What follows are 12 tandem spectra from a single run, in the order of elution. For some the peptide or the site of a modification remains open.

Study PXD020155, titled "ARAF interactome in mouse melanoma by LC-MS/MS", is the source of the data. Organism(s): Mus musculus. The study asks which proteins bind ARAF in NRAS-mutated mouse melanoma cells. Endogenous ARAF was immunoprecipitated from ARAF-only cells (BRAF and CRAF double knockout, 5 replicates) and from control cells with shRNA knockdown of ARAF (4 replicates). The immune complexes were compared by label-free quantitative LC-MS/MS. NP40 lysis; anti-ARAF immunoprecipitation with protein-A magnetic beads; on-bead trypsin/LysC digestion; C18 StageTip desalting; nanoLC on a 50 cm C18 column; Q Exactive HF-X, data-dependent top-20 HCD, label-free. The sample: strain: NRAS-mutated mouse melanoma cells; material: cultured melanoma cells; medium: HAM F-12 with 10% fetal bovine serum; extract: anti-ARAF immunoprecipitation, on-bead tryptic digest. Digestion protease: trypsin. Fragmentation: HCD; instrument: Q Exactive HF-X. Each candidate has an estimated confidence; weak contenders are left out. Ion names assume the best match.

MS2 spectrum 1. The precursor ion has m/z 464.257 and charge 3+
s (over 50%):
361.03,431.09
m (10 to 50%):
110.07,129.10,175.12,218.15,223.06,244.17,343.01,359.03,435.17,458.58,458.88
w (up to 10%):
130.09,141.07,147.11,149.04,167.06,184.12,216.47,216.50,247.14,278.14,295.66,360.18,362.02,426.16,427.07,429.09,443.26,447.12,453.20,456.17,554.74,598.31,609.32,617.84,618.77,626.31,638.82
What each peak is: y1 +R 175.12, y10(2+) 617.84, b4(2+) 278.14, b5 +A 626.31, y10-NH3(2+) 609.32, prec-NH3(3+) 458.58, immonium H 110.07
What it could be:
1. RHFNAPSHIRR: 90%

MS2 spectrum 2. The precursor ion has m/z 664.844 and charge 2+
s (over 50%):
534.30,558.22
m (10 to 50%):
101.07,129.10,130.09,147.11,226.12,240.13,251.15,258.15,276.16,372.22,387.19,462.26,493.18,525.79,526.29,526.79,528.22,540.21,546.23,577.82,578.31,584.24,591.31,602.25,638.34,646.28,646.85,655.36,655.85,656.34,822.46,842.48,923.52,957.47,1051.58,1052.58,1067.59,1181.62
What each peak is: y1 +K 147.11, y3 +PQ 372.22, y7 842.48, y9 +PQ 1067.59, y9(2+) 534.30, y10(2+) +S 577.82, b6 602.25, b9 +KNL 957.47, y1-H2O 129.10, y1-NH3 130.09, y2-NH3 258.15, y9-NH3(2+) 525.79, prec-H2O(2+) 655.85, immonium Q 101.07
What it could be:
1. SSSPQDKNLPQK: 99%

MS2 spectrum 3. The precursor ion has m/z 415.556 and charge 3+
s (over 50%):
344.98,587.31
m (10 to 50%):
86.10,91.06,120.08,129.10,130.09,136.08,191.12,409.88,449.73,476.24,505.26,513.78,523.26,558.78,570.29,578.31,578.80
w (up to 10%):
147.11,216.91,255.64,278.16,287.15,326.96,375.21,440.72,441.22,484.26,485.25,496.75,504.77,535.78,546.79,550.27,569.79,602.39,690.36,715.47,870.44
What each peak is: y1 +K 147.11, y6 870.44, y7(2+) +R 513.78, y8(2+) +F 587.31, b3 +AFR 375.21, b7(2+) 476.24, y1-H2O 129.10, y1-NH3 130.09, y5-NH3 690.36, y7-H2O(2+) 504.77, y7-NH3(2+) 505.26, y8-H2O(2+) 578.31, y8-NH3(2+) 578.80, a2 191.12, prec-NH3(3+) 409.88, immonium F 120.08, immonium Y 136.08
What it could be:
1. AFRYQERFK: 99%

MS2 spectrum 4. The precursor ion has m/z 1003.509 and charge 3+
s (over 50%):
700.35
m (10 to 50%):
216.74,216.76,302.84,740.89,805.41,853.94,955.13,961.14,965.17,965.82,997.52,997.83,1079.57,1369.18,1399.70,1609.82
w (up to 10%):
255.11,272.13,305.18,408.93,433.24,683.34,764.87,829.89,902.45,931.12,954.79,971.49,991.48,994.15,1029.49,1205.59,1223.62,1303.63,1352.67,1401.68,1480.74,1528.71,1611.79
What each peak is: y3 +SAK 305.18, y5 +GA 433.24, y14 1205.59, y16 +PP 1399.70, y16(2+) 700.35, y17 +E 1528.71, y17(2+) 764.87, y29(2+) 1369.18, y30(3+) +R 965.17, b2 +DR 272.13, b6 683.34, b10 1079.57, b12 +GS 1223.62, b14(2+) +KE 740.89, b15 +E 1609.82, b15(2+) 805.41, b16(2+) +P 853.94, b17(2+) +P 902.45, b28(2+) 1352.67, b2-NH3 255.11, prec-H2O(3+) 997.52, prec-NH3(3+) 997.83
What it could be:
1. DRPVSQPSLVGSKEEPPPSRSGSGSGGASAK: 90%

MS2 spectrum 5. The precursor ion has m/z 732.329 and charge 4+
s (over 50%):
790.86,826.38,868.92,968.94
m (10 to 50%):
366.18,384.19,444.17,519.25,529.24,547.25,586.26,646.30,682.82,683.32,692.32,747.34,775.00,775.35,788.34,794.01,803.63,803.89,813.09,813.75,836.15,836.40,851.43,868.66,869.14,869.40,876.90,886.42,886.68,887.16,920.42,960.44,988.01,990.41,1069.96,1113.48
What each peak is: y11(2+) 682.82, y12(2+) +E 747.34, y13(2+) +S 790.86, y14(2+) +A 826.38, y15(2+) +T 876.90, y16(2+) +S 920.42, y17(2+) +P 968.94, y17(3+) 646.30, y19(2+) +SD 1069.96, y20(2+) +S 1113.48, y21(3+) +P 775.00, y22(3+) +G 794.01, b5 384.19, b6 +Y 547.25, b9 +GPS 788.34, b11 +SD 990.41, y17-NH3(2+) 960.44, b5-H2O 366.18, b6-H2O 529.24, b7-H2O 586.26, b8-H2O 683.32, a6 519.25
What it could be:
1. TGGPAYGPSSDPSTASETESEKREESNR: 90%

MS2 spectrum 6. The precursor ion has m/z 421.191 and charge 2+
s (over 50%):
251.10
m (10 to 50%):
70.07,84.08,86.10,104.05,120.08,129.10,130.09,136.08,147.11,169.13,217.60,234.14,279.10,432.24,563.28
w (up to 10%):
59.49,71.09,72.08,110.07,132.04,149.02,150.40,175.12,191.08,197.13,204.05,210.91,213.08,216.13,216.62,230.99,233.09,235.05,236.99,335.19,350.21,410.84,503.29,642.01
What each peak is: y1 +K 147.11, y2 +S 234.14, y3 +T 335.19, y4 +P 432.24, y4(2+) 216.62, y5 +M 563.28, b2 +DY 279.10, y1-H2O 129.10, y1-NH3 130.09, y2-H2O 216.13, a2 251.10, immonium P 70.07, immonium K-NH3 84.08, immonium M 104.05, immonium Y 136.08
What it could be:
1. DYMPTSK: 99%

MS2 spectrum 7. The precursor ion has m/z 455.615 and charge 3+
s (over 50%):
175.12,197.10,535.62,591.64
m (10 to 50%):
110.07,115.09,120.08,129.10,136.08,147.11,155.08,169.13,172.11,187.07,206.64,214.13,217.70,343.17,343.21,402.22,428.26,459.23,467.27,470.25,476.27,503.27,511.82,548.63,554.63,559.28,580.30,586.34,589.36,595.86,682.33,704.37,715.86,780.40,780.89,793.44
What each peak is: y1 +R 175.12, y3 +PA 343.21, y3(2+) 172.11, b3(2+) +VRR 206.64, b9(2+) 511.82, b11(2+) +PA 595.86, b2-NH3(2+) 120.08, b7-NH3 793.44
What it could be:
1. VRRPVAMVIPAR: 90%

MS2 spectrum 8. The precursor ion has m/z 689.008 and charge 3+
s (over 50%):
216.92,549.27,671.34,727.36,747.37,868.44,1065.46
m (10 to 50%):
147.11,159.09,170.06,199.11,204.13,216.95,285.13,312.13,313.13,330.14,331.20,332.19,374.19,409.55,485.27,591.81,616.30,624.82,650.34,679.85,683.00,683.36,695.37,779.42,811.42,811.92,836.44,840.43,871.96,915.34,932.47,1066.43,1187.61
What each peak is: y1 +K 147.11, y2 +G 204.13, y5 +PM(+15.99)T 549.27, y7 +PT 747.37, y7(2+) 374.19, y13(2+) 727.36, y15(2+) +PA 811.42, y17(2+) +GG 868.44, y18(2+) +Q 932.47, b3 +NSQ 330.14, y5-CH4SO 485.27, y15-CH4SO(2+) 779.42, y17-CH4SO(2+) 836.44, b3-H2O 312.13, prec-H2O(3+) 683.00, y15(2+)+i 811.92
What it could be:
1. NSQGGPAPREPNLPTPM(+15.99)TGK: 90%

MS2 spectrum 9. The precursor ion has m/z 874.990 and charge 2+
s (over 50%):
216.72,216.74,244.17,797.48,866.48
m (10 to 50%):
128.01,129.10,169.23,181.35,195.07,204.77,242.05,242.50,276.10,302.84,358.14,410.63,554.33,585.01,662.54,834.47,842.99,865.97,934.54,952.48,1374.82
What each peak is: y2 +PK 244.17, y8 797.48, y9 +H 934.54, y13 1374.82, b2 +QM(+15.99) 276.10, b8 952.48, y1-H2O 129.10, b3-NH3 358.14, prec-CH4SO(2+) 842.99, prec-H2O(2+) 865.97, prec-NH3(2+) 866.48, PGKATV internal 554.33
What it could be:
1. QM(+15.99)VIDVLHPGKATVPK: 90%

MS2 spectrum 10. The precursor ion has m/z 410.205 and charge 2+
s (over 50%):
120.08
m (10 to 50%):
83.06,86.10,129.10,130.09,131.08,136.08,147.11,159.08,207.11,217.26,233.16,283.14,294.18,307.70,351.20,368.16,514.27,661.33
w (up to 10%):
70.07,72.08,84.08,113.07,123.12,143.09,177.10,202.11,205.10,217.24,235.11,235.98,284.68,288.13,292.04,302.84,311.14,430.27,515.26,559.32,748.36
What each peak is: y1 +K 147.11, y2 +F 294.18, y3 +G 351.20, y4 +Y 514.27, y5 +F 661.33, y6 +S 748.36, b2 +AS 159.08, y1-H2O 129.10, y1-NH3 130.09, b3-H2O 288.13, a2 131.08, GF-CO internal 177.10, GF internal 205.10, SF-CO internal 207.11, SF internal 235.11, FY-CO internal 283.14, FY internal 311.14, FYG internal 368.16, immonium K-NH3 84.08, immonium F 120.08, immonium Y 136.08
What it could be:
1. ASFYGFK: 99%

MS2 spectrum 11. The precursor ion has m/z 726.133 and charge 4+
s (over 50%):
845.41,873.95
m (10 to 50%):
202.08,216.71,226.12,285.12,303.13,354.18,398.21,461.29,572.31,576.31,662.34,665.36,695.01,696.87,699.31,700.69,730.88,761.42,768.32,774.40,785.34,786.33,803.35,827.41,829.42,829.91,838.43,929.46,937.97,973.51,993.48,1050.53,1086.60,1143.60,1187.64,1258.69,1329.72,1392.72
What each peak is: y7 761.42, y11 1143.60, y11(2+) 572.31, b14 1392.72, b14(2+) 696.87
What it could be:
1. SPPVSVNRNSSPAVPAPTPEGVQAVNTTK: 60%

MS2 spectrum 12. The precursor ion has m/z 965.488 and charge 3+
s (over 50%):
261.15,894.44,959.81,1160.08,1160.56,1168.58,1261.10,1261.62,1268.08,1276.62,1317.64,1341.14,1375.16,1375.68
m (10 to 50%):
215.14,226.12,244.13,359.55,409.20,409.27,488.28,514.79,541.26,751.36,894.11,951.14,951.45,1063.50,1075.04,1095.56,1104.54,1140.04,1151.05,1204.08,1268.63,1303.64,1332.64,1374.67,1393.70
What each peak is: y2 +NK 261.15, y4 +NL 488.28, y13(2+) 751.36, y18(2+) 1063.50, y20(2+) +PL 1168.58, y22(2+) +SE 1276.62, y23(3+) +Q 894.11, b2 +TL 215.14, b12 1393.70, b19(2+) 1075.04, b21(2+) +EE 1204.08, b22(2+) +N 1261.10, b23(2+) +L 1317.64, b24(2+) +N 1374.67, y2-NH3 244.13, y20-NH3(2+) 1160.08, y22-NH3(2+) 1268.08, b5-H2O 541.26, prec-NH3(3+) 959.81, y23(3+)+i 894.44
What it could be:
1. TLQSEPLPERLEVNGREAEEENLNK: 90%